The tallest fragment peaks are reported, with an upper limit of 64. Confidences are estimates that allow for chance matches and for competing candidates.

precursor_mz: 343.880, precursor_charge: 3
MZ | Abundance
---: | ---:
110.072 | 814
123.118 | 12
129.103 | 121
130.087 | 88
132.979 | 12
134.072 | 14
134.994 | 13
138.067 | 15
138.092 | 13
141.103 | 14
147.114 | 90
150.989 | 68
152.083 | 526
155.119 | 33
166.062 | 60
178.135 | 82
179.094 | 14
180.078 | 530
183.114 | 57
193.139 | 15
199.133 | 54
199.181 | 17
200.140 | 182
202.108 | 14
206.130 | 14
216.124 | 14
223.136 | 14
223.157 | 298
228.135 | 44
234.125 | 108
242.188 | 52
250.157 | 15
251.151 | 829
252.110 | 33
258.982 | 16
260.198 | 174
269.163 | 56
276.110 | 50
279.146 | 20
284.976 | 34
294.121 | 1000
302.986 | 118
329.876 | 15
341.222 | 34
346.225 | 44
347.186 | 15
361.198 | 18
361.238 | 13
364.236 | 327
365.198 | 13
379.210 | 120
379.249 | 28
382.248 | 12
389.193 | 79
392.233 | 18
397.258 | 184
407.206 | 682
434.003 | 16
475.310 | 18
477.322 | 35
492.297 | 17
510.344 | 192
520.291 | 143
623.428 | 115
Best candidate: [Acetyl]-HNLLLHLK (very high, 99%)
PTMs: acetylation on the N-terminus
Theoretical neutral mass: 1028.6131 Da
Matched intensity: 86%
Organism: Homo sapiens
Residues whose order the peaks leave open: none
Annotation:
| m/z | ion |
|---|---|
| 110.072 | Imm-H |
| 129.103 | y1-H2O+ |
| 130.087 | y1-NH3+ |
| 147.114 | y1+ |
| 152.083 | a1+ |
| 180.078 | b1+ |
| 199.133 | y3++ |
| 200.140 | internal NL-CO |
| 223.157 | internal LH-CO |
| 228.135 | internal NL |
| 242.188 | y2-H2O+ |
| 251.151 | internal LH |
| 260.198 | y2+ |
| 276.110 | b2-H2O+ |
| 294.121 | b2+ |
| 341.222 | internal NLL |
| 364.236 | internal LLH |
| 379.210 | a3+ |
| 379.249 | y3-H2O+ |
| 389.193 | b3-H2O+ |
| 397.258 | y3+ |
| 407.206 | b3+ |
| 477.322 | internal LLLH |
| 492.297 | a4+ |
| 510.344 | y4+ |
| 520.291 | b4+ |
| 623.428 | y5+ |

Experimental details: The sample derives from Homo sapiens. The peptides come from proteins digested with trypsin. Precursors were fragmented using HCD.